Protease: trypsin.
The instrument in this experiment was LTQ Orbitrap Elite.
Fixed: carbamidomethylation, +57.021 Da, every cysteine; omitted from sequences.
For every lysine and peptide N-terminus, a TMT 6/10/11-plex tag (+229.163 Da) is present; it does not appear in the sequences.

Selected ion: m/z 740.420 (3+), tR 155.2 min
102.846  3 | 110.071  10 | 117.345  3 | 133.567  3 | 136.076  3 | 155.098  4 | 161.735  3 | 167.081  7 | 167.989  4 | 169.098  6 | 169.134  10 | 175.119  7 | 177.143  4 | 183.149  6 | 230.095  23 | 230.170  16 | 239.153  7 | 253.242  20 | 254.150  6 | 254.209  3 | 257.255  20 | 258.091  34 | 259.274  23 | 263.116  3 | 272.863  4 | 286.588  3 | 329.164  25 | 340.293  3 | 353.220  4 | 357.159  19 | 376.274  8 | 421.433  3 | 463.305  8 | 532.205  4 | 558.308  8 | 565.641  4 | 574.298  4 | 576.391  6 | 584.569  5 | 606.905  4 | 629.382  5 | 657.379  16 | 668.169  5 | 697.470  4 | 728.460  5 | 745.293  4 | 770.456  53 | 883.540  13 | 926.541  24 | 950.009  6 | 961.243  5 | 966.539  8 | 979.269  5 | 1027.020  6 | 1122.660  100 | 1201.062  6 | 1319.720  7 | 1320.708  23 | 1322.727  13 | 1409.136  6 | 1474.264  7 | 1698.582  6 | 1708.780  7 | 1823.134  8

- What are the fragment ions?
  y1 376.274, y2 463.305, y3 576.391, y6 966.539, b3 558.308, b4 657.379, b5 770.456, b6 883.540, a4 629.382, intact tag 230.170

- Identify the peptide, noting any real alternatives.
  - QAEVLLNQQENFLSK 99%

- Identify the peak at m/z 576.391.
  m/z 576.391 is due to y3, that is, the last 3 residues (LSK), charge 1+.

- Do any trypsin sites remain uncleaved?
  Count: 0.

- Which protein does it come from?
  Spectrin beta chain (MGAL_10B079156, A0A8B6DFL6), residues 1179 to 1193.